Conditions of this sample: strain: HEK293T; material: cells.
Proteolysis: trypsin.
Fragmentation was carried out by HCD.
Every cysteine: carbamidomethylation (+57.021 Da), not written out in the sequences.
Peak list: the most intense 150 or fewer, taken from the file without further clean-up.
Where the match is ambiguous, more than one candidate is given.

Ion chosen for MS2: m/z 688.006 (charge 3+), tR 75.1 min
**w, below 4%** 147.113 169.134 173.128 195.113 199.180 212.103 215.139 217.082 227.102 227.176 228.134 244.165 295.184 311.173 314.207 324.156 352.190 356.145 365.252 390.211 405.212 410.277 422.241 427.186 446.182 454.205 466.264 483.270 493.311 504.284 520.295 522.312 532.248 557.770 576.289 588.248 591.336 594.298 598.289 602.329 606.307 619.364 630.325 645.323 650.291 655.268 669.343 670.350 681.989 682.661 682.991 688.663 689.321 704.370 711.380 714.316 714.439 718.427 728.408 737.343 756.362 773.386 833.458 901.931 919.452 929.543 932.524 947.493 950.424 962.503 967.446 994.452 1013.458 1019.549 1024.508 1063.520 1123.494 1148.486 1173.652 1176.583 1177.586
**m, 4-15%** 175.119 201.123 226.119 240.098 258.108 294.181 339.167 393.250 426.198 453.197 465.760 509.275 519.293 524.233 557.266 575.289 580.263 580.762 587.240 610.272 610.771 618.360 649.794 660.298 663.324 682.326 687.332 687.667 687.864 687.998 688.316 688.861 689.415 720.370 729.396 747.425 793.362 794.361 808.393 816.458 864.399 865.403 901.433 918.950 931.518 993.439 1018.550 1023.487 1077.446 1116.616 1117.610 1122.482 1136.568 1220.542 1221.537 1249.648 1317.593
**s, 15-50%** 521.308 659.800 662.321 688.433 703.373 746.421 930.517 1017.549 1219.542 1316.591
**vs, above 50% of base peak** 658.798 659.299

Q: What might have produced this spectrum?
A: PQPPVVQPPEEAMSGQQSR
Confidence: firm, 99%

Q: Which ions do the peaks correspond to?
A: 175.119 (y1+); 195.113 (int(PP)); 226.119 (b2+); 227.102 (int(PE)); 228.134 (int(VQ)); 294.181 (int(PPV)); 295.184 (int(PPV) 13C); 324.156 (int(PPE)); 356.145 (int(PEE)); 390.211 (y3+); 393.250 (int(PPVV)); 422.241 (int(QPPV)); 453.197 (int(PPEE)); 454.205 (int(PPEE) 13C); 519.293 (b5+); 520.295 (b5+ 13C); 521.308 (int(PPVVQ)); 522.312 (int(PPVVQ) 13C); 524.233 (int(PPEEA)); 575.289 (y5+); 576.289 (y5+ 13C); 610.272 (y11++); 610.771 (y11++ 13C); 618.360 (b6+); 619.364 (b6+ 13C); 649.794 (y12-H2O++); 650.291 (y12-H2O++ 13C); 658.798 (y12++); 659.299 (y12++ 13C); 659.800 (y12++ 13C2); 660.298 (y12++ 13C3); 662.321 (y6+); 663.324 (y6+ 13C); 682.326 (parent-NH3+++); 682.661 (parent-NH3+++ 13C); 682.991 (parent-NH3+++ 13C2); 714.316 (y13-NH3++); 718.427 (a7+); 728.408 (b7-H2O+); 729.396 (b7-NH3+); 746.421 (b7+); 747.425 (b7+ 13C); 793.362 (y7+); 794.361 (y7+ 13C); 864.399 (y8+); 865.403 (y8+ 13C); 918.950 (y17++); 919.452 (y17++ 13C); 993.439 (y9+); 1122.482 (y10+); 1123.494 (y10+ 13C); 1219.542 (y11+); 1220.542 (y11+ 13C); 1221.537 (y11+ 13C2); 1316.591 (y12+); 1317.593 (y12+ 13C)